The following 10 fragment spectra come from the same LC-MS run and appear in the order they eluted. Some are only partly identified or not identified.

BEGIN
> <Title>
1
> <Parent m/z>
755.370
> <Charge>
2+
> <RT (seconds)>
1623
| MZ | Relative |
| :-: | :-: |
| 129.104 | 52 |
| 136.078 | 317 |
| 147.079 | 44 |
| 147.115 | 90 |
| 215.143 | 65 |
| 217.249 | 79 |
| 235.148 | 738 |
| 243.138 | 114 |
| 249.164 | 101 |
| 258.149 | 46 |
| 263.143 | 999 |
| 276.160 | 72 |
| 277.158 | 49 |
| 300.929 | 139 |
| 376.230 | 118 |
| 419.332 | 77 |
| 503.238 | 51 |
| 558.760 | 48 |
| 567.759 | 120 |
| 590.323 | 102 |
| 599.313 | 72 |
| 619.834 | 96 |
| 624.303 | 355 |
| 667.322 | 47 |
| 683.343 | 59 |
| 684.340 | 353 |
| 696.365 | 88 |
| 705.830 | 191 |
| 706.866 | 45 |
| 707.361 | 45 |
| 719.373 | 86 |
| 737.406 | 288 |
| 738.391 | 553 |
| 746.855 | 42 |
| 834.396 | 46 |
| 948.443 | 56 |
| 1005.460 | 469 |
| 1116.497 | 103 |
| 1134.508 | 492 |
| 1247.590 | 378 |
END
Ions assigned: 129.104 = y1-H2O, 136.078 = immonium Y, 147.115 = y1, 215.143 = int. IE-CO, 235.148 = a2, 243.138 = int. IE, 249.164 = int. YI-CO, 258.149 = y2-H2O, 263.143 = b2, 276.160 = y2, 277.158 = int. YI, 376.230 = b3, 503.238 = y9^2+, 558.760 = y10-H2O^2+, 567.759 = y10^2+, 590.323 = y5, 624.303 = y11^2+, 705.830 = y12^2+, 719.373 = y6, 746.855 = parent-NH3^2+, 834.396 = y7, 948.443 = y8, 1005.460 = y9, 1116.497 = y10-H2O, 1134.508 = y10, 1247.590 = y11
Rank 1: VYIEGNDEGKEEK
Assignment confidence: 0.99
Bonds covered: 10 of 12
Measured neutral mass: 1508.725 Da
Residues the ladder does not order: G9-E11

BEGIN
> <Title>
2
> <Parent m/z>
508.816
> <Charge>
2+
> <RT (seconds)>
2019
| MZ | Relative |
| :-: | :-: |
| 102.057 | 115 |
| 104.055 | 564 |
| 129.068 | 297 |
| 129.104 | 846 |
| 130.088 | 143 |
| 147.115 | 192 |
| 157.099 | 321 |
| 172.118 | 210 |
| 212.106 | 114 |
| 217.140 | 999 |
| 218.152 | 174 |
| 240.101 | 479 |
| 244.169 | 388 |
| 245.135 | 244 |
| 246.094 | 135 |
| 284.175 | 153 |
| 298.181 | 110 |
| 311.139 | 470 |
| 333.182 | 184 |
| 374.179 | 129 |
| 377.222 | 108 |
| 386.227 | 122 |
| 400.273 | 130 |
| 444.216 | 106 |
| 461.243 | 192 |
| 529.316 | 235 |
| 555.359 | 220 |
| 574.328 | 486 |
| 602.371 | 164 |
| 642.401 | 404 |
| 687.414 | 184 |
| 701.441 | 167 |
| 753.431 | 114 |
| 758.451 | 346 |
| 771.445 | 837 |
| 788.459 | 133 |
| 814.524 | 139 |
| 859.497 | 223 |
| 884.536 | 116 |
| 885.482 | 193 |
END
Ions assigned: 298.181 = b3-H2O, 602.371 = y5, 701.441 = y6, 814.524 = y7
Rank 1: TTLVEGLKR
Assignment confidence: 0.85
Also possible: anything else (prob. 0.15)
Bonds covered: 3 of 8
Measured neutral mass: 1015.617 Da
Residues the ladder does not order: E5-R9

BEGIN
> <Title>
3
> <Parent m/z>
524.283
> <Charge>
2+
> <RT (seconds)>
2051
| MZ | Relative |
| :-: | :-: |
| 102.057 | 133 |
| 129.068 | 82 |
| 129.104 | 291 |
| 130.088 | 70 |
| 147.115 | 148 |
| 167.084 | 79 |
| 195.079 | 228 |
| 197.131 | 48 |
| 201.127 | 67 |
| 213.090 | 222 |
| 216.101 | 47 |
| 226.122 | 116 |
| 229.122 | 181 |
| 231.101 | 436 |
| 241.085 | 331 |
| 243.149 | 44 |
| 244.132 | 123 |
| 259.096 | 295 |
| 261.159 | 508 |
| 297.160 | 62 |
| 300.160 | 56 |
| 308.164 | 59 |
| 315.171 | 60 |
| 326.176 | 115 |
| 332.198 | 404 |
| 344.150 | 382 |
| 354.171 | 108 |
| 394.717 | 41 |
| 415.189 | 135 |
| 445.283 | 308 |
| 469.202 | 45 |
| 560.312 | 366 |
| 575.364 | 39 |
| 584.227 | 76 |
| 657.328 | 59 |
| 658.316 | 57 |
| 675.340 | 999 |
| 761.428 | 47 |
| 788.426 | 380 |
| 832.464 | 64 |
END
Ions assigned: 216.101 = b2, 344.150 = b4, 761.428 = y7, 832.464 = y8
Rank 1: TNAGEISLSR
Assignment confidence: 0.60
Also possible: anything else (prob. 0.40)
Measured neutral mass: 1046.551 Da

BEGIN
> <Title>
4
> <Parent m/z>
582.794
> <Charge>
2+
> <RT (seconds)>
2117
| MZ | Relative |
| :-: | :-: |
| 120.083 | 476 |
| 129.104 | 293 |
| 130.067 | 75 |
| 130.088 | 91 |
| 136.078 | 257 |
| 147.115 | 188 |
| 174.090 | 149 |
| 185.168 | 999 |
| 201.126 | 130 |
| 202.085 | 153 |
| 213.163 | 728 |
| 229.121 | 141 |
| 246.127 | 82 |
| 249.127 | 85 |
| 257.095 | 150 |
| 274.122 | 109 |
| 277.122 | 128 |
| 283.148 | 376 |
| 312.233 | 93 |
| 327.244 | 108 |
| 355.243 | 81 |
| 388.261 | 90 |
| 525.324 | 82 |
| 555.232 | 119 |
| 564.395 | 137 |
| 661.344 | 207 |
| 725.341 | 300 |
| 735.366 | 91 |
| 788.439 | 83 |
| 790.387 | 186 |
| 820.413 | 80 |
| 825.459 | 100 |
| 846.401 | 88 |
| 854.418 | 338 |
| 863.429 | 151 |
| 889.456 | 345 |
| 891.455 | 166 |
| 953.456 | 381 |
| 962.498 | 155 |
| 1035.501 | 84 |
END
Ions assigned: 120.083 = immonium F, 130.088 = y1-NH3, 136.078 = immonium Y, 147.115 = y1, 283.148 = a2, 388.261 = y4, 525.324 = y5
Rank 1: FYDVDHGAIK
Assignment confidence: 0.90
Bonds covered: 3 of 9
Measured neutral mass: 1163.573 Da
Residues the ladder does not order: F1-D5, G7-I9

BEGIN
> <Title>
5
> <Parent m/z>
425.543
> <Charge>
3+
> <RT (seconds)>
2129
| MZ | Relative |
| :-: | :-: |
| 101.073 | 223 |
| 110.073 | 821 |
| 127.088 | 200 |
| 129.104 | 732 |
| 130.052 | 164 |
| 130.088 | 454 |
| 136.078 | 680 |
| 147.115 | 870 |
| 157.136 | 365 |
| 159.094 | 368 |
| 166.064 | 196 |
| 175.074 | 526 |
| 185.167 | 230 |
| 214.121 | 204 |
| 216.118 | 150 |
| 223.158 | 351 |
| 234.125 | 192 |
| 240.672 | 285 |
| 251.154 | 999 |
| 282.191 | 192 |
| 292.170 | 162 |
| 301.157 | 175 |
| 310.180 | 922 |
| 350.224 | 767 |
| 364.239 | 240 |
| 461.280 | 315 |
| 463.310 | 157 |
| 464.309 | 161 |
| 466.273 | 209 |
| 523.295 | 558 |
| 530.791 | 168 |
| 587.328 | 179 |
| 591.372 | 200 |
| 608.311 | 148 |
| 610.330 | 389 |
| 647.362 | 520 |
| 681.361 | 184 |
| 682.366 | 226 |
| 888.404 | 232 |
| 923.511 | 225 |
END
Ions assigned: 110.073 = immonium H, 157.136 = a2, 888.404 = y7
Rank 1: AIAMGDEFHQR
Assignment confidence: 0.60
Also possible: anything else (prob. 0.40)
Measured neutral mass: 1273.607 Da

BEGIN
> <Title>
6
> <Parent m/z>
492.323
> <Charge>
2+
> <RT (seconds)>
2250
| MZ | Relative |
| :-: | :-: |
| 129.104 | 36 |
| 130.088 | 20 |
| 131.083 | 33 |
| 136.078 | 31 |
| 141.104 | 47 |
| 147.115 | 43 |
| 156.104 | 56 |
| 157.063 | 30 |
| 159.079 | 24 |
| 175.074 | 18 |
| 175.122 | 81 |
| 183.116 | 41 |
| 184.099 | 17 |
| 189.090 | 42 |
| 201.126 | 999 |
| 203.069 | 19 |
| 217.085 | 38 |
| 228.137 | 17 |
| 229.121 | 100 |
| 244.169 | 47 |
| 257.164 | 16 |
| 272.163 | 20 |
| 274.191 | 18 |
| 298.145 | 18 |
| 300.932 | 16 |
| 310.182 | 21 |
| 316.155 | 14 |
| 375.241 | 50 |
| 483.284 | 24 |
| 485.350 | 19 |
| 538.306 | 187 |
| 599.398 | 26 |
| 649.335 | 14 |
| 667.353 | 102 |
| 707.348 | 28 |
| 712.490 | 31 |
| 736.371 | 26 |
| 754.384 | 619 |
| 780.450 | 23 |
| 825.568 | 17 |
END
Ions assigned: 129.104 = y1-H2O, 130.088 = y1-NH3, 131.083 = a2, 147.115 = y1, 159.079 = b2, 244.169 = a3, 272.163 = b3, 485.350 = y4, 599.398 = y5, 825.568 = y7
Rank 1: SALLNPLKK
Assignment confidence: 0.90
Bonds covered: 5 of 8
Measured neutral mass: 982.631 Da
Residues the ladder does not order: S1-A2, P6-K8
Apparently also in the isolation window: DISEYTVR (2+, m/z 491.75): 175.122 = y1, 229.121 = b2, 274.191 = y2, 316.155 = b3, 375.241 = y3, 538.306 = y4, 667.353 = y5, 754.384 = y6

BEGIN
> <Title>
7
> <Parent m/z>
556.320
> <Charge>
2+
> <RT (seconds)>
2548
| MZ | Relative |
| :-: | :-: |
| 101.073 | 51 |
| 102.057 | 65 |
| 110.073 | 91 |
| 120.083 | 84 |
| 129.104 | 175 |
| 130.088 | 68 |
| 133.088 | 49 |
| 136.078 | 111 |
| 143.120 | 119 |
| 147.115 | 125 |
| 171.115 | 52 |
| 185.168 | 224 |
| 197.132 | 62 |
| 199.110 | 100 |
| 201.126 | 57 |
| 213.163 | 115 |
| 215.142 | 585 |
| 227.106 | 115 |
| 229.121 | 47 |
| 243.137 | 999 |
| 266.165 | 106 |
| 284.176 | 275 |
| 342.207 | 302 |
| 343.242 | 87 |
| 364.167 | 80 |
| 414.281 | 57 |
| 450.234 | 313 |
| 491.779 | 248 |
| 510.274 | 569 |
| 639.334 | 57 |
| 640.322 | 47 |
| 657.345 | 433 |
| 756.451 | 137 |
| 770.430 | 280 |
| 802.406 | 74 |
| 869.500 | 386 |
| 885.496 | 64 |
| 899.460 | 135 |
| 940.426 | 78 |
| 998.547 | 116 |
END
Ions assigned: 102.057 = immonium E, 110.073 = immonium H, 120.083 = immonium F, 129.104 = y1-H2O, 130.088 = y1-NH3, 147.115 = y1, 185.168 = int. VI-CO, 199.110 = int. PE-CO, 201.126 = int. EV-CO, 213.163 = int. VI, 215.142 = a2, 227.106 = int. PE, 229.121 = int. EV, 243.137 = b2, 266.165 = y2-H2O, 284.176 = y2, 342.207 = b3, 364.167 = int. PEH, 510.274 = y4, 639.334 = y5-H2O, 640.322 = y5-NH3, 657.345 = y5, 770.430 = y6, 869.500 = y7, 998.547 = y8
Rank 1: IEVIFPEHK
Assignment confidence: 0.99
Bonds covered: 7 of 8
Measured neutral mass: 1110.625 Da
Residues the ladder does not order: P6-E7

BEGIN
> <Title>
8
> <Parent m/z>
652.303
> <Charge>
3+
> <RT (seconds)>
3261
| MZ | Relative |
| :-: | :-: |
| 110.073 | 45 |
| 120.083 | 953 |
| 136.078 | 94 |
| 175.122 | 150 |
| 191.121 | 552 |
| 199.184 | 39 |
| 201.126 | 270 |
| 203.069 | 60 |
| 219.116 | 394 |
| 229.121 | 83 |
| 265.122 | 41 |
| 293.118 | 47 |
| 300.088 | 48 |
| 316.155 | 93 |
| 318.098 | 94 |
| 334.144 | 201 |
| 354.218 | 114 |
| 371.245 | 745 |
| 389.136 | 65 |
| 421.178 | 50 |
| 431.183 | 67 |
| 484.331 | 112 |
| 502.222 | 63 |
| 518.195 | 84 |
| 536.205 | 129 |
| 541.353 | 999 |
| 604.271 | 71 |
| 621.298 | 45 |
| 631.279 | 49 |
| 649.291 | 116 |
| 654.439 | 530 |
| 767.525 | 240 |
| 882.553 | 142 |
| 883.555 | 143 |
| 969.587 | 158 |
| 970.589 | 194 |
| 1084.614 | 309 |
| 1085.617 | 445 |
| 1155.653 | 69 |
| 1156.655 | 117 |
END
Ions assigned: 110.073 = immonium H, 136.078 = immonium Y, 201.126 = a2, 229.121 = b2, 316.155 = a3
Rank 1: DLDGYHWEVAYADSWK
Assignment confidence: 0.60
Also possible: anything else (prob. 0.40)
Measured neutral mass: 1953.887 Da

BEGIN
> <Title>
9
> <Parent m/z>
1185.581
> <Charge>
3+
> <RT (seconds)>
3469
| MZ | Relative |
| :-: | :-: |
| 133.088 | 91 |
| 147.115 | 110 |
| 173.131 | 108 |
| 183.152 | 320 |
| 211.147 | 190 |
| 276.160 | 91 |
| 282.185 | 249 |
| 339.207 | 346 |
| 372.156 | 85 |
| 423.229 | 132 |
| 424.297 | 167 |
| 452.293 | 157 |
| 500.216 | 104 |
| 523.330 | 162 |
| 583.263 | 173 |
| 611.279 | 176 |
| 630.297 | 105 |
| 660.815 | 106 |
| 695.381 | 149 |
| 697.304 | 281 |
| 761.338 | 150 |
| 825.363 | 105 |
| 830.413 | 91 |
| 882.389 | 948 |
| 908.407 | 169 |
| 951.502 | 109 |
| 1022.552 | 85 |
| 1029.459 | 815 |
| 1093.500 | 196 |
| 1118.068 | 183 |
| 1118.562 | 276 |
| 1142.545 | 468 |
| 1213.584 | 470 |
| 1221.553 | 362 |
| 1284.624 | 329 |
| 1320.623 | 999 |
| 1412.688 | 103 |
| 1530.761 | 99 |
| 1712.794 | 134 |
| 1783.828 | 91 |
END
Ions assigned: 147.115 = y1, 173.131 = a2, 183.152 = int. PI-CO, 211.147 = int. PI, 276.160 = y2, 282.185 = int. PIA, 339.207 = int. PIAG, 372.156 = int. DQQ, 423.229 = y3, 452.293 = int. PIAGI, 523.330 = int. PIAGIA, 583.263 = y4, 611.279 = b10^2+, 630.297 = b5, 660.815 = b11^2+, 697.304 = y5, 761.338 = b6, 825.363 = y6, 882.389 = y7, 908.407 = b7, 1029.459 = y8, 1093.500 = b9, 1118.068 = y21^2+, 1118.562 = y21^2+ 13C, 1142.545 = y9, 1213.584 = y10, 1221.553 = b10, 1284.624 = y11, 1320.623 = b11, 1412.688 = y12, 1530.761 = b13, 1712.794 = y15, 1783.828 = y16
Rank 1: TVEYHMFGQQVPIAGIAGDQQAALFGQNC[Carbamidomethyl]FEK
Assignment confidence: 0.99
Bonds covered: 21 of 31
Measured neutral mass: 3553.721 Da
Residues the ladder does not order: T1-H5, G8-Q9, P12-I13, A14-I16, G18-Q20

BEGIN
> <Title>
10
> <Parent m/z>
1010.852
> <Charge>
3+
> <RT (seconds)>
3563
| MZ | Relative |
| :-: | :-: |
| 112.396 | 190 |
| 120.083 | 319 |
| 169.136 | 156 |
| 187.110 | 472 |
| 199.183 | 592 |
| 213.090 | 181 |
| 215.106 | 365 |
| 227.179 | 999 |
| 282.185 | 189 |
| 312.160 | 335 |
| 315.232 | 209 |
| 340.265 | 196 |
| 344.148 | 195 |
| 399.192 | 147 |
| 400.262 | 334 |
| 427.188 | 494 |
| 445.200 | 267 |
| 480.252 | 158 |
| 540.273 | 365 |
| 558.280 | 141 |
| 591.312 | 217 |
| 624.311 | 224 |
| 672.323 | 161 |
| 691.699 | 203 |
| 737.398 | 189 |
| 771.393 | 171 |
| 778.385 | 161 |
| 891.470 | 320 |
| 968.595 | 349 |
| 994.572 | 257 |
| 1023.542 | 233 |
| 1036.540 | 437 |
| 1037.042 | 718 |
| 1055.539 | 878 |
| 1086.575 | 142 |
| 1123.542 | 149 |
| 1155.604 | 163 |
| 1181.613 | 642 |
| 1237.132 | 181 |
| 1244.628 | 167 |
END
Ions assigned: 187.110 = a2, 215.106 = b2, 282.185 = int. PLA, 344.148 = b3, 427.188 = b4-H2O, 445.200 = b4, 540.273 = b5-H2O, 558.280 = b5, 672.323 = y5, 771.393 = y6, 1023.542 = y18-CH4SO^2+, 1055.539 = y18^2+, 1155.604 = y20^2+, 1237.132 = y21^2+
Rank 1: DVETLYSIPLALQAQNM[Oxidation]DQIVC[Carbamidomethyl]DHLK
Assignment confidence: 0.90
Bonds covered: 8 of 25
Measured neutral mass: 3029.534 Da
Residues the ladder does not order: D1-V2, S7-I8, P9-I20, C22-K26

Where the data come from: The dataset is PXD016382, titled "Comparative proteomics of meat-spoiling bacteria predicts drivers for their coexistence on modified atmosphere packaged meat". Protein cleavage by trypsin. Fragmentation: HCD; instrument: Q Exactive HF-X.